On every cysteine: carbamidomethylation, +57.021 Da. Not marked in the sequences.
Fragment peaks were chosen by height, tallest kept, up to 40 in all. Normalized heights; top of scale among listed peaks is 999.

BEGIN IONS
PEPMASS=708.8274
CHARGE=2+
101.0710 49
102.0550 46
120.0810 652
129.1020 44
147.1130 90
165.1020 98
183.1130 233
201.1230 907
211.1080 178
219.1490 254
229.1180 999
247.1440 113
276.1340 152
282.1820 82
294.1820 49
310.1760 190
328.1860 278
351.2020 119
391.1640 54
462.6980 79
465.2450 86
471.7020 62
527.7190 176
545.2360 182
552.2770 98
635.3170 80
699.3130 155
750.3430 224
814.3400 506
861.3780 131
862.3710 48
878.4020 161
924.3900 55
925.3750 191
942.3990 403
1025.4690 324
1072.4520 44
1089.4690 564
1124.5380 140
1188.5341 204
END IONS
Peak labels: 147.1130 is y1 +K | 294.1820 is y2 +F | 351.2020 is y3 +G | 465.2450 is y4 +N | 552.2770 is y5 +S | 699.3130 is y6 +M[Oxidation] | 814.3400 is y7 +D | 942.3990 is y8 +Q | 471.7020 is y8^2+ | 1089.4690 is y9 +F | 545.2360 is y9^2+ | 1188.5341 is y10 +V | 229.1180 is b2 +EV | 328.1860 is b3 +V | 129.1020 is y1-H2O | 635.3170 is y6-CH4SO | 750.3430 is y7-CH4SO | 878.4020 is y8-CH4SO | 924.3900 is y8-H2O | 925.3750 is y8-NH3 | 462.6980 is y8-H2O^2+ | 1025.4690 is y9-CH4SO | 1124.5380 is y10-CH4SO | 211.1080 is b2-H2O | 310.1760 is b3-H2O | 102.0550 is a1 | 201.1230 is a2 | 219.1490 is internal-VF-CO | 247.1440 is internal-VF | 276.1340 is internal-FQ | 391.1640 is internal-FQD | 101.0710 is imm Q | 120.0810 is imm F
Sequences that fit:
  EVVFQDM[Oxidation]SNGFK (0.99)
Modified residues: oxidation on M7
Matched intensity: 90%
Species: Burkholderia thailandensis
Measured neutral mass: 1415.640 Da
Stretches of unproven order: E1-V2

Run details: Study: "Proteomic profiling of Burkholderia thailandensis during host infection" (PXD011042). The study covers Homo sapiens and Burkholderia thailandensis. Experimental condition: extract: total lysate (input); fraction: gel band 10. The proteins underwent trypsin digestion. Instrument: Q Exactive.